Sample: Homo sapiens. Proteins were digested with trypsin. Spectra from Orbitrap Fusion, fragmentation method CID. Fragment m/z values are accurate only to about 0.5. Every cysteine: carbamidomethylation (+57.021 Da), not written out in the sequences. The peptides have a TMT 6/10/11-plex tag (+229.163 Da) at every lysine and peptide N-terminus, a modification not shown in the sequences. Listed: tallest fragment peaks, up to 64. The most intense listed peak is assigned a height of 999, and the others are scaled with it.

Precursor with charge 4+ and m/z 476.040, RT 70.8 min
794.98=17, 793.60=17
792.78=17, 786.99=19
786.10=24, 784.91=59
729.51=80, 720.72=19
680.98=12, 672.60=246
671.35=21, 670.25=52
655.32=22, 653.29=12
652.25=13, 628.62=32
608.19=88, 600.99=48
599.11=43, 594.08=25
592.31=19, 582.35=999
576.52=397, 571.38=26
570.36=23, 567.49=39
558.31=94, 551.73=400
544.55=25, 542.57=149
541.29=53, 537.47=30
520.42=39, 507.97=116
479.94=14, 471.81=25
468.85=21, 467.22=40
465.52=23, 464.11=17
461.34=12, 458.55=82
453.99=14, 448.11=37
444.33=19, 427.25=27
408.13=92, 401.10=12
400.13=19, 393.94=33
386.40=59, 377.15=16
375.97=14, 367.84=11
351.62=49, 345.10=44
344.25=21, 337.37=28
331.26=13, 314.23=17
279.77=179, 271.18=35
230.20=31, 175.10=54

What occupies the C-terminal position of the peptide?
Arginine (R).

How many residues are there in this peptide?
Residues: 12.

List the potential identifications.
NKLEASIENLRR [99%]

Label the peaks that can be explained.
- y1, 175.10
- y4, 558.31
- y4^2, 279.77
- y10^2, 600.99
- b1, 344.25
- b3^2, 408.13
- b5^2, 507.97
- b6^2, 551.73
- b7^2, 608.19
- b8^2, 672.60
- b9^2, 729.51
- b11^3, 576.52
- y3-NH3, 427.25
- y4-NH3, 541.29
- b6-H2O^2, 542.57

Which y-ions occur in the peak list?
y1, y4 and y10.

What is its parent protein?
Ras GTPase-activating-like protein IQGAP2 (IQGAP2, Q13576), residues 1042 to 1053.